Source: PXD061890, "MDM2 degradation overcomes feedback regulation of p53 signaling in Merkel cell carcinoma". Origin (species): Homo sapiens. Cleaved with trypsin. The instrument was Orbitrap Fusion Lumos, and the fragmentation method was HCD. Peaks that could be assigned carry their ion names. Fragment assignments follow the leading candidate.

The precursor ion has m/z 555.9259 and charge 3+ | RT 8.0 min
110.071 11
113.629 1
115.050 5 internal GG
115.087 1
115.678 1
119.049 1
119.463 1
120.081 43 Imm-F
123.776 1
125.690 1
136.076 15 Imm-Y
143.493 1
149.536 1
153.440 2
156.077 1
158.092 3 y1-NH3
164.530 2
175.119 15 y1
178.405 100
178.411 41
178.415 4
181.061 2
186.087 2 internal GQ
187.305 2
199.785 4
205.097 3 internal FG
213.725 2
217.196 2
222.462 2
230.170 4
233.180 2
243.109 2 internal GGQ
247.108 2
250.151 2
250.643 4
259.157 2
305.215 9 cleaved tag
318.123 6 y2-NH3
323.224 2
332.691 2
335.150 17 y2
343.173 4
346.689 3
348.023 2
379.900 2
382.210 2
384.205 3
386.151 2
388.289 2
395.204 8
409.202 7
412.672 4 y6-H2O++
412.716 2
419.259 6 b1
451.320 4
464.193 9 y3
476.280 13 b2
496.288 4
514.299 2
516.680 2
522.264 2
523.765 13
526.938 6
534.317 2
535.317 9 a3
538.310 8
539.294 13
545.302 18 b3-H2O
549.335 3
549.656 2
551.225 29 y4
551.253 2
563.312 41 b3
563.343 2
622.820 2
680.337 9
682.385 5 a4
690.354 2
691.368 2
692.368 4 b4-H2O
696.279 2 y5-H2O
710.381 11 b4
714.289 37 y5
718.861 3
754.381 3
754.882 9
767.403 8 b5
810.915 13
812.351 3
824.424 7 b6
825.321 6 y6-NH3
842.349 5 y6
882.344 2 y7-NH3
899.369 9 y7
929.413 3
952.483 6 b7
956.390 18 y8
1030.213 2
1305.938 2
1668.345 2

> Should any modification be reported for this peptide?
Yes, the following: a TMTpro tag on the N-terminus and carbamidomethylation on C11.

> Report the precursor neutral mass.
1664.756 Da = 3 × (m/z − 1.00728).

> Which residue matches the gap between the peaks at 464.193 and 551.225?
Gap: 87.032 | Match: serine (S) | Residue mass: 87.032

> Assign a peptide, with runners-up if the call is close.
[+304.2071]-NGSFGGQYSEC[+57.0215]R
Certainty: 0.99